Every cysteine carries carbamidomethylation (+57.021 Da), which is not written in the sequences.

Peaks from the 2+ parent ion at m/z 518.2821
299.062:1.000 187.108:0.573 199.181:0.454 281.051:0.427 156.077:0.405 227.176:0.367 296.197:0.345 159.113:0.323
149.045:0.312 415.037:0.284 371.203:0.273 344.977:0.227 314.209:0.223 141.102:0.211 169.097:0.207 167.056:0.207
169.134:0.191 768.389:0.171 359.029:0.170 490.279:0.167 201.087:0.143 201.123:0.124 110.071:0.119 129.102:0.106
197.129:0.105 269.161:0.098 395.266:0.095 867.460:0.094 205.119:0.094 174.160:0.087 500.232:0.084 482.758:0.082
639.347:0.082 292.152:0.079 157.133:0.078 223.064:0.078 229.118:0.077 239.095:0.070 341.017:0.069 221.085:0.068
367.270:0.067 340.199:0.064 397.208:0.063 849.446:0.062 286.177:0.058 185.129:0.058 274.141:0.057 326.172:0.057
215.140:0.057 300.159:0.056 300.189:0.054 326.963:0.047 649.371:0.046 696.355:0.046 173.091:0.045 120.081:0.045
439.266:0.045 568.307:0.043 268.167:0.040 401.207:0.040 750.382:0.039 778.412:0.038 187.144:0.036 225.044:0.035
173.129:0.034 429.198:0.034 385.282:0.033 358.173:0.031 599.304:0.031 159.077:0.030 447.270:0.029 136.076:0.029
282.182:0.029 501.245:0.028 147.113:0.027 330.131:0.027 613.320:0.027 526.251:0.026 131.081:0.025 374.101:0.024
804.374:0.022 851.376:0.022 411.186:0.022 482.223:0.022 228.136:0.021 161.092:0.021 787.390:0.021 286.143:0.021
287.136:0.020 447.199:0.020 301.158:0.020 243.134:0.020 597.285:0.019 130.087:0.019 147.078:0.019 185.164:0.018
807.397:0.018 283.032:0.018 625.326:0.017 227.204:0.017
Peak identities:
110.07: immonium H
141.10: a2
156.08: y1
169.10: b2
268.17: b3
269.16: y2
340.20: y3
397.21: b4
439.27: y4
482.76: y9++
568.31: y5
597.29: b6
639.35: y6
696.36: b7
750.38: y7-H2O
768.39: y7
849.45: y8-H2O
867.46: y8
Interpretation: APVEAEVAIH [highly likely, 90%]
Mods: none; Elemental formula: C46H74N12O15; Precursor error: +9.6 ppm; Intensity explained: 18%; Bonds covered: 9 of 9; Protein: Small ribosomal subunit protein uS10 (rps20, Q6P6E7); Location: 9-18; Species: Danio rerio; Precursor neutral mass: 1034.550 Da

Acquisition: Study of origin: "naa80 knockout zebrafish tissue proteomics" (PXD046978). The analysed material came from Danio rerio. Experimental condition: material: gut; genotype: wild type. Proteins were cut into peptides with trypsin. Acquisition: HCD on Orbitrap Exploris 480.